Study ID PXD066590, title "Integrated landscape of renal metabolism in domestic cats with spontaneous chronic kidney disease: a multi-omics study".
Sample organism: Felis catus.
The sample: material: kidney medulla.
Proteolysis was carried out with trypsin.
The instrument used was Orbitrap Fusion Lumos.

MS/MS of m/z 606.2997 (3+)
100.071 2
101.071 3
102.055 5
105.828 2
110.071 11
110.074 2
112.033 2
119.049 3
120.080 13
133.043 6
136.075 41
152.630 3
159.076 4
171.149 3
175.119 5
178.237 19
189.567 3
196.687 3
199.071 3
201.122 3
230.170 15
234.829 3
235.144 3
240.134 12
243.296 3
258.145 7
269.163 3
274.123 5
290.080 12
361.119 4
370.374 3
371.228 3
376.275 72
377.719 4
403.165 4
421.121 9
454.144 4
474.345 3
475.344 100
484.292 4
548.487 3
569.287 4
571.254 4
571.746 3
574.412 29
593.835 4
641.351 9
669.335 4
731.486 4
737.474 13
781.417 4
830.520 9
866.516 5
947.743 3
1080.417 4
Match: ASVLC[+57.0215]EMC[+57.0215]EYVVK[+229.1629] (almost certain, 99%)
Chemical formula: C75[13C]4H130N17[15N]O24S3
Precursor error: +0.0 ppm
Explained intensity: 67%
Bonds covered: 8 of 12
Protein match: Prosaposin (PSAP, A0ABI7YHN0)
Neutral mass: 1815.877 Da
Residues the ladder does not order: A1-S2, C5-C8
Ion assignments:
y2: 475.34
y1: 376.28
Y immonium: 136.08
y3: 574.41
intact tag: 230.17
y4: 737.47
b3-18: 240.13
internal C[+57.0215]E: 290.08
internal C[+57.0215]EM: 421.12
b3: 258.15
C(cam) immonium: 133.04
internal LC[+57.0215]: 274.12
y5: 866.52
E immonium: 102.06
internal LC[+57.0215]E: 403.17
b2: 159.08
b9: 1080.42
b4: 371.23